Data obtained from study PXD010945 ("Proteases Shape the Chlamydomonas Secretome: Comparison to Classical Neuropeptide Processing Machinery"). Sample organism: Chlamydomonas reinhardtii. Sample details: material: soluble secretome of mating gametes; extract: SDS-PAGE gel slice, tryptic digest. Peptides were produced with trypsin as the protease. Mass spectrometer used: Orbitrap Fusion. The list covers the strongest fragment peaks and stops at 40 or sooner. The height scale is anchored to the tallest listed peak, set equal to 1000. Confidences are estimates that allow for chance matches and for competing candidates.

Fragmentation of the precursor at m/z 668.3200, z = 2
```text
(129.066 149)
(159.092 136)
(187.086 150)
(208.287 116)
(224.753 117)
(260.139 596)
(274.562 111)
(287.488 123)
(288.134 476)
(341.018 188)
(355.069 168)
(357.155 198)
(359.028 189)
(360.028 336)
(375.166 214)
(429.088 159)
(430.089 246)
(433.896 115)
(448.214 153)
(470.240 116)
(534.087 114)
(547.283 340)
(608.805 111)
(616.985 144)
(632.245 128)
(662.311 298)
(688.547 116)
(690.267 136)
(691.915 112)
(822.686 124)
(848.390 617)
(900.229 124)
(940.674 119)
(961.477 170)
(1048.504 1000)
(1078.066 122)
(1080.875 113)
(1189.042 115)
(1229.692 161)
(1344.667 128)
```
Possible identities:
#1 TWSLWDVGSER 99%
Modifications: none
Elemental formula: C60H86N16O19
Calculated monoisotopic mass: 1334.6255 Da
Bond coverage: 6 of 10
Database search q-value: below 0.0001
Assignments:
159.092 → imm W
260.139 → a2
288.134 → b2
357.155 → b3-H2O
375.166 → b3
448.214 → y4
470.240 → b4-H2O
547.283 → y5
662.311 → y6
848.390 → y7
961.477 → y8
1048.504 → y9